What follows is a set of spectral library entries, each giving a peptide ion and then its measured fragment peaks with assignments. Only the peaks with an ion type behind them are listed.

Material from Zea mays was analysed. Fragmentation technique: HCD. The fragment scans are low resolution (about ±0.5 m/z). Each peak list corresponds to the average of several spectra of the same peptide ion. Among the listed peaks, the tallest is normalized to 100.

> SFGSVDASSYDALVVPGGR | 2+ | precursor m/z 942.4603
175.1: 13 y1
207.2: 13 a2
235.1: 10 b2
272.2: 16 y3-NH3
361.2: 15 b4-H2O
369.3: 13 y4-NH3
386.3: 100 y4
387.3: 19 y4 M+1
460.3: 10 b5-H2O
485.4: 45 y5
486.3: 11 y5 M+1
584.5: 17 y6
585.5: 9 y6 M+1
697.5: 12 y7
768.5: 29 y8
769.7: 11 y8 M+1
883.6: 17 y9
884.7: 10 y9 M+1
1046.6: 16 y10
1133.6: 23 y11
1134.6: 9 y11 M+1
1220.7: 37 y12
1221.6: 13 y12 M+1
1291.8: 19 y13
1292.8: 10 y13 M+1
1406.8: 29 y14
1407.8: 15 y14 M+1
Probability correct: 99%

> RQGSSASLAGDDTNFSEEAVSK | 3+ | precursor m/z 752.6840
234.1: 75 y2
333.2: 26 y3
337.6: 18 b7++
587.4: 41 b6
644.5: 18 y6-H2O
646.4: 24 a7
656.4: 100 b7-H2O
674.4: 88 b7
675.4: 23 b7 M+1
759.5: 58 a8
787.5: 100 b8
788.5: 41 b8 M+1
830.5: 32 a9
858.5: 87 b9
896.5: 58 y8
897.6: 21 y8 M+1
915.6: 31 b10
916.6: 18 b10 M+1
1010.5: 39 y9
1011.6: 16 y9 M+1
1030.5: 39 b11
1111.7: 25 y10
1145.5: 22 b12
1226.7: 19 y11
1398.7: 40 y13
1399.7: 21 y13 M+1
1469.8: 15 y14
Probability correct: 99%

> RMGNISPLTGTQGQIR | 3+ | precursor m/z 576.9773
175.1: 34 y1
330.3: 27 b6++
459.3: 56 b4
473.4: 49 y4
527.0: 22 y10-H2O++
572.4: 50 b5
601.4: 41 y5
631.4: 27 a6
641.4: 60 b6-H2O
659.4: 100 b6
660.4: 29 b6 M+1
702.5: 26 y6
759.5: 69 y7
760.5: 22 y7 M+1
841.5: 22 a8
860.5: 100 y8
861.5: 36 y8 M+1
869.5: 30 b8
1052.6: 21 y10-H2O
1070.6: 31 y10
Probability correct: 99%